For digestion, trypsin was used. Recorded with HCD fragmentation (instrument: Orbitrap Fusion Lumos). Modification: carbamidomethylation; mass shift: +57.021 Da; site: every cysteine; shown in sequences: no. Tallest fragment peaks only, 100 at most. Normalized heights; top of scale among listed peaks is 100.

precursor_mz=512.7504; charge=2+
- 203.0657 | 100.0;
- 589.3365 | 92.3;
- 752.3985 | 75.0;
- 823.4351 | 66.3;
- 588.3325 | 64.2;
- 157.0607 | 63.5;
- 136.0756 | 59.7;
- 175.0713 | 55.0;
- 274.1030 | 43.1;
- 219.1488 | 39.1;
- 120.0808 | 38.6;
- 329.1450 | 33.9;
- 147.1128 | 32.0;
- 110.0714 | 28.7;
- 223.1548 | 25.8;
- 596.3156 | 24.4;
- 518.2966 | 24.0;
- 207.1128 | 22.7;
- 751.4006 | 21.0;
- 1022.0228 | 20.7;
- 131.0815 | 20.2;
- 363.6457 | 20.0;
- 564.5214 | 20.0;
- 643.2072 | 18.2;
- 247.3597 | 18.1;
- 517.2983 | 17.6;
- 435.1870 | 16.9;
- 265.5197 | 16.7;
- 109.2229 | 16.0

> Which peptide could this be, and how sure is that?
  SDAYAEQIK: confident

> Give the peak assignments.
  136.0756 immonium Y
  147.1128 y1
  175.0713 a2
  203.0657 b2
  274.1030 b3
  329.1450 internal AEQ
  435.1870 internal AYAE
  517.2983 y4
  588.3325 y5
  751.4006 y6

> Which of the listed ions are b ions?
b2 and b3.

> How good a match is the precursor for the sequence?
Theoretical m/z = 512.7509, thus error = -1.0 ppm.

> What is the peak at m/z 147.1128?
That's y1 at m/z 147.1128, in other words the last residue (K), charge 1+.